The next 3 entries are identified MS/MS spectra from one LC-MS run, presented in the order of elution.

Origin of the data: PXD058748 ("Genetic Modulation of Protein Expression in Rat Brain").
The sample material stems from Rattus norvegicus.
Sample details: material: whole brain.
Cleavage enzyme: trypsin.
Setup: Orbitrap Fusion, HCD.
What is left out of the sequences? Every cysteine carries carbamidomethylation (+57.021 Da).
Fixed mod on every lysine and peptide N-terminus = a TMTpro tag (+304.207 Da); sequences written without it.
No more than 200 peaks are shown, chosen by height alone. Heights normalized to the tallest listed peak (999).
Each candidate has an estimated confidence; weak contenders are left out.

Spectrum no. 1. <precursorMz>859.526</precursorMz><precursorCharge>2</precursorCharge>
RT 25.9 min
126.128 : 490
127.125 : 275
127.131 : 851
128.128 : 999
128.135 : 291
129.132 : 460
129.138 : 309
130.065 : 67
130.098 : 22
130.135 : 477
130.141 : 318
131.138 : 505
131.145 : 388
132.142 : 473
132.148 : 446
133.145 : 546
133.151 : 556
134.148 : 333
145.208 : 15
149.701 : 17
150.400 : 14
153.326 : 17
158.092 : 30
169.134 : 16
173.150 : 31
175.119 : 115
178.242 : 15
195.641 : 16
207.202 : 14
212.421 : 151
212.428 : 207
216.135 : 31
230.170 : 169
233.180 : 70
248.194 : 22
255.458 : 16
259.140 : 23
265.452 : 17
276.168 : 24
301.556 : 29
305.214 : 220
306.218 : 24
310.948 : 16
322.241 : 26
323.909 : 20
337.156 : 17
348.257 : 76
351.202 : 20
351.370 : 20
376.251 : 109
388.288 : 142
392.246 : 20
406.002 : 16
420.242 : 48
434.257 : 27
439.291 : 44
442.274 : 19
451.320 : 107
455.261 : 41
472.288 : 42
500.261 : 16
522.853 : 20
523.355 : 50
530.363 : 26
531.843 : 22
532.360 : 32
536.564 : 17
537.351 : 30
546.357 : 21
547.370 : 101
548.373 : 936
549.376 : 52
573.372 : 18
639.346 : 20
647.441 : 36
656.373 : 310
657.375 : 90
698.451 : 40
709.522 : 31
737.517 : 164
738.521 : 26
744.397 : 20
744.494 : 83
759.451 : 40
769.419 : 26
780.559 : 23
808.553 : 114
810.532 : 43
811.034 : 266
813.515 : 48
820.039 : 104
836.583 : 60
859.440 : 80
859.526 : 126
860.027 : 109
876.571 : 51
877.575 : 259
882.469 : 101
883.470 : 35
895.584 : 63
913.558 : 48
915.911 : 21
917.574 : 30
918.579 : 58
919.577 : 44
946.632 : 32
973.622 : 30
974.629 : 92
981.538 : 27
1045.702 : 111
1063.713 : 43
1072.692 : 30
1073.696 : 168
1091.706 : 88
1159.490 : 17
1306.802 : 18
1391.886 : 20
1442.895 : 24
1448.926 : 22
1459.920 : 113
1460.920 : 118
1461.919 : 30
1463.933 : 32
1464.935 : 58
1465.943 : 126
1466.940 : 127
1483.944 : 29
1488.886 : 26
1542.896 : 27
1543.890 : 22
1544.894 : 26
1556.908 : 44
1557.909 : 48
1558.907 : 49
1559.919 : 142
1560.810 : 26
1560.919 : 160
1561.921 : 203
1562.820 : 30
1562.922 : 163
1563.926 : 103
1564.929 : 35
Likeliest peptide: KVPEPSPVTR
Match confidence: very likely, 90%
PTMs: only the fixed ones; Calculated monoisotopic mass: 1717.0384 Da; Matched intensity: 57%; Neutral mass: 1717.037 Da; Order not fixed by the main ion series: P3-E4, P5-S6, P7-V8
Matched peaks: 126.128 (reporter) | 127.125 (reporter) | 127.131 (reporter) | 128.128 (reporter) | 128.135 (reporter) | 129.132 (reporter) | 129.138 (reporter) | 130.135 (reporter) | 130.141 (reporter) | 131.138 (reporter) | 131.145 (reporter) | 132.142 (reporter) | 132.148 (reporter) | 133.145 (reporter) | 133.151 (reporter) | 134.148 (reporter) | 158.092 (y1-NH3+) | 175.119 (y1+) | 259.140 (y2-NH3+) | 276.168 (y2+) | 305.214 (intact tag) | 306.218 (intact tag isotope) | 455.261 (y4-NH3+) | 472.288 (y4+) | 639.346 (y6-NH3+) | 656.373 (y6+) | 657.375 (y6+ isotope) | 709.522 (a1+) | 737.517 (b1+) | 738.521 (b1+ isotope) | 836.583 (b2+) | 859.526 (precursor++) | 860.027 (precursor++ isotope) | 882.469 (y8+) | 883.470 (y8+ isotope) | 981.538 (y9+) | 1442.895 (b8+)

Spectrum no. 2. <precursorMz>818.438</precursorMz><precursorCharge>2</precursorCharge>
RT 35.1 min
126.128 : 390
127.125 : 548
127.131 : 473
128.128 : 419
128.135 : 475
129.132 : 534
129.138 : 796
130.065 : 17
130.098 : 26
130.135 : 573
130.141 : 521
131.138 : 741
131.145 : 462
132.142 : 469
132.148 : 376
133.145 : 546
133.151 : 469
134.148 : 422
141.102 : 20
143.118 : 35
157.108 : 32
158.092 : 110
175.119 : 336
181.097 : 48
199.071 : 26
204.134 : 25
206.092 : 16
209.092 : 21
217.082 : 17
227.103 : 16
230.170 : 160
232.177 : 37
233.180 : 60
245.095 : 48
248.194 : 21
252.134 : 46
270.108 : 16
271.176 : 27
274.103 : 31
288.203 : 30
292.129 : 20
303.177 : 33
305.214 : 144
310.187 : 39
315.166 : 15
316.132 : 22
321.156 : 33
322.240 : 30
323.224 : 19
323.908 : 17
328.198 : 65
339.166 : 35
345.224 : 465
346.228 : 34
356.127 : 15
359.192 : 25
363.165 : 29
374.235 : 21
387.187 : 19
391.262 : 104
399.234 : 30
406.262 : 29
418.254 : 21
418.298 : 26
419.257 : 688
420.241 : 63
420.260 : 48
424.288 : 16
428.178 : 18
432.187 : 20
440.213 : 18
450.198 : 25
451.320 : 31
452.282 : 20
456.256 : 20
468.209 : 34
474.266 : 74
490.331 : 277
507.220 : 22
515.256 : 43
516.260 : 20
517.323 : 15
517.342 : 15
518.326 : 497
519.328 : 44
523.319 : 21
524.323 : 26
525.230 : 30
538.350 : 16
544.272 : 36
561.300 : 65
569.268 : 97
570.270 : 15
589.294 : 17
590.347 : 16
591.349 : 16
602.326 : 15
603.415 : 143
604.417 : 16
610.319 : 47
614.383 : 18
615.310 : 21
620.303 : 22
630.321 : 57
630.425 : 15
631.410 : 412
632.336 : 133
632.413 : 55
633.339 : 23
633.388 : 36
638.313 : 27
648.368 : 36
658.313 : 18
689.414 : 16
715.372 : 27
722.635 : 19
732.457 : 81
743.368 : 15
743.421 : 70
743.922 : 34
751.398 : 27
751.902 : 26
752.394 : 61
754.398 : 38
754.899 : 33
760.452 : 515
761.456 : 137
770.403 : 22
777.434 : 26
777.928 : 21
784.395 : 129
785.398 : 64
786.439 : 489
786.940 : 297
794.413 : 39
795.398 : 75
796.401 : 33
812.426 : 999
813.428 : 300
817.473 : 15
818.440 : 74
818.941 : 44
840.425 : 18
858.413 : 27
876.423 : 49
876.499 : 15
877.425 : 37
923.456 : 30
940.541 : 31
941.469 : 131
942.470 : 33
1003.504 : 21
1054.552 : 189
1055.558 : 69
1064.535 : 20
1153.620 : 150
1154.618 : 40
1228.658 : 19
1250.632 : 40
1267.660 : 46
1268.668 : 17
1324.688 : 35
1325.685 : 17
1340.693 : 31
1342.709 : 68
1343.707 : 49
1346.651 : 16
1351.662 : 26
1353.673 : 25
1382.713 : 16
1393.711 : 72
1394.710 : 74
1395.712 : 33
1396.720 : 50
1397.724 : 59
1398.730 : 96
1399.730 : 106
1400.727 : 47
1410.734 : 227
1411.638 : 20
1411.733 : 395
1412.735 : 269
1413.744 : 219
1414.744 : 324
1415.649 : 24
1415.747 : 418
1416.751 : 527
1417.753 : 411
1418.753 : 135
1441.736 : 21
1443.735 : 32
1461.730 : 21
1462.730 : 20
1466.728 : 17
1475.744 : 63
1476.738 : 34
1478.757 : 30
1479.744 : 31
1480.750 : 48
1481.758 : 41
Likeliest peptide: NVIEPM[+15.9949]ASEGLR
Match confidence: near certain, 99%
PTMs: oxidation on M6; Calculated monoisotopic mass: 1634.8622 Da; Matched intensity: 70%; Neutral mass: 1634.861 Da; Order not fixed by the main ion series: P5-M6
Matched peaks: 126.128 (reporter) | 127.125 (reporter) | 127.131 (reporter) | 128.128 (reporter) | 128.135 (reporter) | 129.132 (reporter) | 129.138 (reporter) | 130.135 (reporter) | 130.141 (reporter) | 131.138 (reporter) | 131.145 (reporter) | 132.142 (reporter) | 132.148 (reporter) | 133.145 (reporter) | 133.151 (reporter) | 134.148 (reporter) | 157.108 (y1-H2O+) | 158.092 (y1-NH3+) | 175.119 (y1+) | 271.176 (y2-NH3+) | 274.103 (int SEG) | 288.203 (y2+) | 305.214 (intact tag) | 316.132 (int PM[+15.9949]A) | 328.198 (y3-NH3+) | 345.224 (y3+) | 346.228 (y3+ isotope) | 387.187 (int SEGL) | 391.262 (a1+) | 419.257 (b1+) | 420.260 (b1+ isotope) | 456.256 (y4-H2O+) | 474.266 (y4+) | 490.331 (a2+) | 518.326 (b2+) | 519.328 (b2+ isotope) | 544.272 (y5-NH3+) | 561.300 (y5+) | 603.415 (a3+) | 604.417 (a3+ isotope) | 614.383 (b3-NH3+) | 615.310 (y6-NH3+) | 631.410 (b3+) | 632.336 (y6+) | 632.413 (b3+ isotope) | 633.339 (y6+ isotope) | 715.372 (y7-CH4SO+) | 732.457 (a4+) | 743.421 (b4-NH3+) | 760.452 (b4+) | 761.456 (b4+ isotope) | 786.439 (precursor-CH4SO++) | 786.940 (precursor-CH4SO++ isotope) | 812.426 (y8-CH4SO+) | 813.428 (y8-CH4SO+ isotope) | 818.440 (precursor++) | 818.941 (precursor++ isotope) | 858.413 (y8-H2O+) | 876.423 (y8+) | 877.425 (y8+ isotope) | 940.541 (b6-CH4SO+) | 941.469 (y9-CH4SO+) | 942.470 (y9-CH4SO+ isotope) | 1054.552 (y10-CH4SO+) | 1055.558 (y10-CH4SO+ isotope) | 1153.620 (y11-CH4SO+) | 1154.618 (y11-CH4SO+ isotope) | 1443.735 (b11-H2O+)

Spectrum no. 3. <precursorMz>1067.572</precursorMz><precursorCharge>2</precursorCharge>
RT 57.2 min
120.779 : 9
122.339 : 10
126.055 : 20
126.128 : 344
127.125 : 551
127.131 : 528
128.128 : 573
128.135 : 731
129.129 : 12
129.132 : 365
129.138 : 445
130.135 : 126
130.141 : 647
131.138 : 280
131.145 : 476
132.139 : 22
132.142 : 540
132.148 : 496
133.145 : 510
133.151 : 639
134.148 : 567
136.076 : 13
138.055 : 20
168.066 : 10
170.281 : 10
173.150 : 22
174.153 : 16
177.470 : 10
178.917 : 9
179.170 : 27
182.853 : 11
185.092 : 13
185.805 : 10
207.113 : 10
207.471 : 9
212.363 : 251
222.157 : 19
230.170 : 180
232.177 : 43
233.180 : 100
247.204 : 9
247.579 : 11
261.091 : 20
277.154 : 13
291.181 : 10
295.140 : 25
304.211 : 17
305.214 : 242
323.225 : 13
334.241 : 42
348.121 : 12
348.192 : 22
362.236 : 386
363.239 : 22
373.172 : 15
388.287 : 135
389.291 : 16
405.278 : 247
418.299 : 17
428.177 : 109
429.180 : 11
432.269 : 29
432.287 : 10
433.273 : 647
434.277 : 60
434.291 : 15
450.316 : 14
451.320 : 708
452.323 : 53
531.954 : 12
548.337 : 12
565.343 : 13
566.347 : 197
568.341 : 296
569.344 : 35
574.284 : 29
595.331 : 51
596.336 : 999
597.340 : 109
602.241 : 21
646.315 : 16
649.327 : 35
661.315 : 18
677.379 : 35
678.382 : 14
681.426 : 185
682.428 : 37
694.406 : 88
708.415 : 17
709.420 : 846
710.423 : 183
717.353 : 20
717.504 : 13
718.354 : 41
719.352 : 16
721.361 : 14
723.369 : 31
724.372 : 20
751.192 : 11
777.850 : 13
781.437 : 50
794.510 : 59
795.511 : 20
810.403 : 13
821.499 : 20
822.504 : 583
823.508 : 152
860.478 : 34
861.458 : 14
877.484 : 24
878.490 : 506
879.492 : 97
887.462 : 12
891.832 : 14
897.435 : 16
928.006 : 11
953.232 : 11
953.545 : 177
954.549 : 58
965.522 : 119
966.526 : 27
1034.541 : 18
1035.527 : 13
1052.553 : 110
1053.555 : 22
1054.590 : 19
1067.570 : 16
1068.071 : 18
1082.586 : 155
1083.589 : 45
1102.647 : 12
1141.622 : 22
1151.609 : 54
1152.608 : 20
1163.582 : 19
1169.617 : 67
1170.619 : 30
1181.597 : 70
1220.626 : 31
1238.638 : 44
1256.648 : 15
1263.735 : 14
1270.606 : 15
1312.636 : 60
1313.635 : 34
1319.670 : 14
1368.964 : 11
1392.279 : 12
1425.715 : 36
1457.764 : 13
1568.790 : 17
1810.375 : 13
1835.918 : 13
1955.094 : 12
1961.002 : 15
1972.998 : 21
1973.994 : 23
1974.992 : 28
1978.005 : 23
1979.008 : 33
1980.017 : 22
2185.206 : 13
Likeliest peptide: GAYLLMESSPSQDK
Match confidence: near certain, 99%
PTMs: only the fixed ones; Calculated monoisotopic mass: 2133.1273 Da; Matched intensity: 89%; Protein: Monoglyceride lipase (Mgll, Q8R431); Residues: 246-259; Neutral mass: 2133.129 Da; Order not fixed by the main ion series: none
Matched peaks: 126.128 (reporter) | 127.125 (reporter) | 127.131 (reporter) | 128.128 (reporter) | 128.135 (reporter) | 129.129 (reporter) | 129.132 (reporter) | 129.138 (reporter) | 130.135 (reporter) | 130.141 (reporter) | 131.138 (reporter) | 131.145 (reporter) | 132.139 (reporter) | 132.142 (reporter) | 132.148 (reporter) | 133.145 (reporter) | 133.151 (reporter) | 134.148 (reporter) | 136.076 (immonium Y) | 185.092 (int SP) | 261.091 (int ME) | 277.154 (int YL) | 305.214 (intact tag) | 334.241 (a1+) | 348.121 (int MES) | 348.192 (int AYL) | 362.236 (b1+) | 363.239 (b1+ isotope) | 405.278 (a2+) | 428.177 (int PSQD) | 429.180 (int PSQD isotope) | 433.273 (b2+) | 434.277 (b2+ isotope) | 434.291 (y1-NH3+) | 451.320 (y1+) | 452.323 (y1+ isotope) | 548.337 (y2-H2O+) | 566.347 (y2+) | 568.341 (a3+) | 569.344 (a3+ isotope) | 596.336 (b3+) | 597.340 (b3+ isotope) | 677.379 (y3-NH3+) | 678.382 (y3-NH3+ isotope) | 681.426 (a4+) | 682.428 (a4+ isotope) | 694.406 (y3+) | 709.420 (b4+) | 710.423 (b4+ isotope) | 781.437 (y4+) | 794.510 (a5+) | 795.511 (a5+ isotope) | 822.504 (b5+) | 823.508 (b5+ isotope) | 860.478 (y5-H2O+) | 861.458 (y5-NH3+) | 878.490 (y5+) | 879.492 (y5+ isotope) | 953.545 (b6+) | 954.549 (b6+ isotope) | 965.522 (y6+) | 966.526 (y6+ isotope) | 1034.541 (y7-H2O+) | 1035.527 (y7-NH3+) | 1052.553 (y7+) | 1053.555 (y7+ isotope) | 1054.590 (a7+) | 1067.570 (precursor++) | 1068.071 (precursor++ isotope) | 1082.586 (b7+) | 1083.589 (b7+ isotope) | 1141.622 (a8+) | 1151.609 (b8-H2O+) | 1152.608 (b8-H2O+ isotope) | 1163.582 (y8-H2O+) | 1169.617 (b8+) | 1170.619 (b8+ isotope) | 1181.597 (y8+) | 1238.638 (b9-H2O+) | 1256.648 (b9+) | 1312.636 (y9+) | 1313.635 (y9+ isotope) | 1425.715 (y10+) | 1568.790 (b12+)